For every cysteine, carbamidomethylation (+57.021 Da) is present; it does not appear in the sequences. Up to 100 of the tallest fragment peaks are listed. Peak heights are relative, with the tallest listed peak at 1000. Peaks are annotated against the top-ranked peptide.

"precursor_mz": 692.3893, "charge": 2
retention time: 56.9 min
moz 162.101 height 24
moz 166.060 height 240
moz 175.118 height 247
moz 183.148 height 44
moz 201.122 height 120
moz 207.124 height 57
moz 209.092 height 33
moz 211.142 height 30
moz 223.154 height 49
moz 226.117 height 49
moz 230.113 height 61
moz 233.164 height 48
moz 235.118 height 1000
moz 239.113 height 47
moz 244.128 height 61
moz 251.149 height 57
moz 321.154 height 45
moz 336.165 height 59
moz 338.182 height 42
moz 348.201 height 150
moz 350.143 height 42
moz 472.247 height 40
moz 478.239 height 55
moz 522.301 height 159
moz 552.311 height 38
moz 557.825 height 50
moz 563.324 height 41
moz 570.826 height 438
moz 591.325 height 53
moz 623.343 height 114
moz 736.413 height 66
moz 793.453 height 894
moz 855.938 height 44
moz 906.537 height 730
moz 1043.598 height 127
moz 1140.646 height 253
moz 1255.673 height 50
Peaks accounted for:
175.118	y1+
207.124	internal PH-CO
223.154	internal HL-CO
226.117	b2-H2O+
235.118	internal PH
244.128	b2+
251.149	internal HL
321.154	y2-NH3+
338.182	y2+
348.201	internal PHL
350.143	internal DPH
478.239	b4+
522.301	y9++
552.311	y4+
563.324	a5+
570.826	y10++
591.325	b5+
623.343	y5+
793.453	y7+
906.537	y8+
1043.598	y9+
1140.646	y10+
1255.673	y11+
Candidate: KDPHLGLATIYR (high, 99%)
Modifications: none
Monoisotopic mass: 1382.7670 Da
Intensity explained: 84%
Bond coverage: 9 of 11
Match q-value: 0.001
Measured neutral mass: 1382.764 Da

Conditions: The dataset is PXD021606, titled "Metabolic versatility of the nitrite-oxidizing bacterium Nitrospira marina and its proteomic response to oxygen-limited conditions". Material from Nitrospira marina Nb-295 was analysed. Recorded for this sample: strain: Nb-295; material: cells. Proteins were cut into peptides with trypsin. Tandem mass spectra were obtained on Q Exactive.